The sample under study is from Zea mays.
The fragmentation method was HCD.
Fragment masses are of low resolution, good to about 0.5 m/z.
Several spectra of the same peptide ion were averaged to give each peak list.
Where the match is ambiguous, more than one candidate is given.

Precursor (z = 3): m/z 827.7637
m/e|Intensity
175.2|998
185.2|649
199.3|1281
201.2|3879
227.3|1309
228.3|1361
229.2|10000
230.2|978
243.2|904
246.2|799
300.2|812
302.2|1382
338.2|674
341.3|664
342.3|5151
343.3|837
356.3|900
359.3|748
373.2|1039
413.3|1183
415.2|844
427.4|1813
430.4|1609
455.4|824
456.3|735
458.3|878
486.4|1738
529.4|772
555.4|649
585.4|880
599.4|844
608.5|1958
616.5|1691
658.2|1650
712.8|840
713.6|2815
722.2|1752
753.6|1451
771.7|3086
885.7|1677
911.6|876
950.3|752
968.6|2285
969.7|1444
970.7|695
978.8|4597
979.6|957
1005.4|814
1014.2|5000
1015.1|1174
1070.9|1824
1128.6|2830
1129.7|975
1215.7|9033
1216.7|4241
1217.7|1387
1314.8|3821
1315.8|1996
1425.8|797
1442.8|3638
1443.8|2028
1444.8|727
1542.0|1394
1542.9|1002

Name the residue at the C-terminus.
Arginine, symbol R.

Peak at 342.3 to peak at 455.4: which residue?
Spacing 113.1 -> leucine or isoleucine (L/I), residue mass 113.1.

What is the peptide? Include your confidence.
VELLAGEDIVQVSC(cam)GGTHSVALAR - very strong

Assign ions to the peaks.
{"229.2": "b2", "1215.7": "y12", "342.3": "b3", "1014.2": "y20++", "978.8": "y19++", "1216.7": "y12 iso1", "201.2": "a2", "1314.8": "y13", "1442.8": "y14", "771.7": "y15++", "1128.6": "y11", "968.6": "y10", "1443.8": "y14 iso1", "1315.8": "y13 iso1", "608.5": "y12++", "1070.9": "y21++", "427.4": "a4", "722.2": "y14++", "616.5": "y6", "885.7": "y17++", "658.2": "y13++", "430.4": "y4", "753.6": "y7", "969.7": "y10 iso1", "1542.0": "y15", "228.3": "y2-H2O or b4++", "413.3": "y4-NH3", "1542.9": "y15 iso1", "175.2": "y1", "1129.7": "y11 iso1", "911.6": "y9", "599.4": "y6-NH3 or y12-H2O++", "455.4": "b4", "246.2": "y2", "1425.8": "y14-NH3", "529.4": "y5", "950.3": "y18++", "359.3": "y3", "341.3": "y3-H2O", "555.4": "a6"}

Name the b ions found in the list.
b2, b3 and b4.

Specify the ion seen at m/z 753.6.
m/z: 753.6 | Ion: y7 | Description: the last 7 residues (HSVALAR), charge 1+

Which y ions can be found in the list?
y1, y2, y3, y4, y5, y6, y7, y9, y10, y11, y12, y13, y14, y15, y17, y18, y19, y20 and y21.